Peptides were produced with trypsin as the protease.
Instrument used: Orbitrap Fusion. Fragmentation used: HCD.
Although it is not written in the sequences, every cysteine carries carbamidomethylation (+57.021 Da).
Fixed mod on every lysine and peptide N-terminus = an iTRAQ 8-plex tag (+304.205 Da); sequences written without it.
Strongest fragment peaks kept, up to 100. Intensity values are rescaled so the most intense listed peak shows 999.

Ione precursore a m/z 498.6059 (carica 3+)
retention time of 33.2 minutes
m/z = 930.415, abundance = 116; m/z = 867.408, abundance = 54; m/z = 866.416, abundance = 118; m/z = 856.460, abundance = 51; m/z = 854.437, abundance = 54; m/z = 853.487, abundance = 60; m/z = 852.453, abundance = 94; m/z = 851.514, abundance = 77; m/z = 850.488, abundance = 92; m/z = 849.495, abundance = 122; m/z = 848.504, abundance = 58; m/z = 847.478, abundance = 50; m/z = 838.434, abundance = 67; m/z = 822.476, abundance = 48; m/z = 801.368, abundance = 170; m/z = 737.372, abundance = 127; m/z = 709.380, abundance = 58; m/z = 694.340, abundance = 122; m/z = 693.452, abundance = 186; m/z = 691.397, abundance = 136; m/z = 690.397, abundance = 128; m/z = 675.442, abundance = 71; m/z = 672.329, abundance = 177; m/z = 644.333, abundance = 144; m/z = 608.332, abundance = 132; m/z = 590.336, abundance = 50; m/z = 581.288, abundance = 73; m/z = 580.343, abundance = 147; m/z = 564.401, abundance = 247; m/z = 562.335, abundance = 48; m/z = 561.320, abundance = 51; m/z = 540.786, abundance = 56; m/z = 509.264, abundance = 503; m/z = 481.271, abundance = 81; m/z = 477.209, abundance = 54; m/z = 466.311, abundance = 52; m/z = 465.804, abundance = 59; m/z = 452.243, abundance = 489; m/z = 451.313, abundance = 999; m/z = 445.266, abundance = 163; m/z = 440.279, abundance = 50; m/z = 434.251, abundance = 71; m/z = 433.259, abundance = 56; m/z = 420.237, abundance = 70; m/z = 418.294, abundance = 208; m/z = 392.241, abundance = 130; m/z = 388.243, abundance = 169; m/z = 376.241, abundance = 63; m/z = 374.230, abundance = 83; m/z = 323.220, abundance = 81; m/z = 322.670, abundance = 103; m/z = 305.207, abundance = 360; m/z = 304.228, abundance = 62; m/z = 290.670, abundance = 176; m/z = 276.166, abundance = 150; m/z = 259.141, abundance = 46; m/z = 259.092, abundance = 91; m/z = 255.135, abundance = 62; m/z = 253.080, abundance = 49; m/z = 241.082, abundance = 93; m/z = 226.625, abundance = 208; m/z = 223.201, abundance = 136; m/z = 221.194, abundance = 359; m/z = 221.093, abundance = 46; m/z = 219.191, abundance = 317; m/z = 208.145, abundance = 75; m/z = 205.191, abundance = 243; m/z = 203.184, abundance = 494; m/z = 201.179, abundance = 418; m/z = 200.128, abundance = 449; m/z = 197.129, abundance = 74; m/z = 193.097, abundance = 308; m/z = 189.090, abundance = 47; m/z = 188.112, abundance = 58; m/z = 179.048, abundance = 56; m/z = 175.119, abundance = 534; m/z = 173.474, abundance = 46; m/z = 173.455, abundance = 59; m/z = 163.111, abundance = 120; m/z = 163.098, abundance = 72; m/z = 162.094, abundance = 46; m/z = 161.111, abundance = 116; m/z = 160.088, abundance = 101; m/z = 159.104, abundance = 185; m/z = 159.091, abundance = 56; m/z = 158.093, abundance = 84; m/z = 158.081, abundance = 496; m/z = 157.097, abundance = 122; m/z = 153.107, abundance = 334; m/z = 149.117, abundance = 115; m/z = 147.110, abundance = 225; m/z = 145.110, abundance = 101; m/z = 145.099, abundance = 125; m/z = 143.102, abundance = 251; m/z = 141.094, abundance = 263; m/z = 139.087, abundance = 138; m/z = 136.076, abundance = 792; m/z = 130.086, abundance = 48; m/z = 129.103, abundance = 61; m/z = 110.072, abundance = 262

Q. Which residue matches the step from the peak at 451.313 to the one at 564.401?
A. For a gap of 113.088, the match is leucine or isoleucine (L/I), with residue mass 113.084.

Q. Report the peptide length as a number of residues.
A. 7 residues in total.

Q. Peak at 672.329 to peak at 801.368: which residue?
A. Gap 129.039: glutamate (E), residue mass 129.043.

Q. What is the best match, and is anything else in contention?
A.
1. M(ox)GYEELK | 0.99

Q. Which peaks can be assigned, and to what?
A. {"136.076": "Imm-Y", "305.207": "intact tag", "445.266": "b2-CH4SO", "451.313": "y1", "452.243": "b1", "481.271": "a2", "509.264": "b2", "564.401": "y2", "608.332": "b3-CH4SO", "644.333": "a3", "672.329": "b3", "737.372": "b4-CH4SO", "801.368": "b4", "822.476": "y4", "866.416": "b5-CH4SO", "930.415": "b5"}

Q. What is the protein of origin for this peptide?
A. Nebulin isoform 3 (A0A481BBQ7), residues 2488 to 2494; the same sequence is also encoded elsewhere (other genes: 42).